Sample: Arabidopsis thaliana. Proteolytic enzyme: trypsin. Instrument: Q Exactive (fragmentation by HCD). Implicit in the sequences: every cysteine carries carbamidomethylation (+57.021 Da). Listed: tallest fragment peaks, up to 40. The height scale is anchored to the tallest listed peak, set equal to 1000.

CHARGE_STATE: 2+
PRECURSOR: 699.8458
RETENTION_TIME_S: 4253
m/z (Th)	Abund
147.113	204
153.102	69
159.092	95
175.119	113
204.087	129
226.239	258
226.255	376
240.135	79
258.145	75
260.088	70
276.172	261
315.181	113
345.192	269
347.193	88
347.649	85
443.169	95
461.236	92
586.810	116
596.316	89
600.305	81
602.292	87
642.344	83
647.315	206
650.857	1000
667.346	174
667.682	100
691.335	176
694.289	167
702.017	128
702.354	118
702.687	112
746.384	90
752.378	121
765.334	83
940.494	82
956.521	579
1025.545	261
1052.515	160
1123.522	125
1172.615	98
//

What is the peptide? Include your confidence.
1) KFS[+79.9663]PIVWNAEK: confident

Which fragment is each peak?
* 147.11 = y1
* 159.09 = Imm-W
* 258.15 = y2-H2O
* 276.17 = b2
* 345.19 = b3-H3PO4
* 347.19 = y3
* 443.17 = b3
* 461.24 = y4
* 586.81 = y10-H3PO4²⁺
* 647.32 = y5
* 650.86 = precursor-H3PO4²⁺
* 691.34 = precursor-NH3²⁺
* 746.38 = y6
* 752.38 = b6
* 956.52 = y8
* 1172.62 = y10-H3PO4

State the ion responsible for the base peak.
m/z 650.857 = precursor-H3PO4²⁺; the whole peptide after loss of phosphoric acid.

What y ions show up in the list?
y1, y3, y4, y5, y6 and y8.

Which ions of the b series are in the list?
b2, b3 and b6.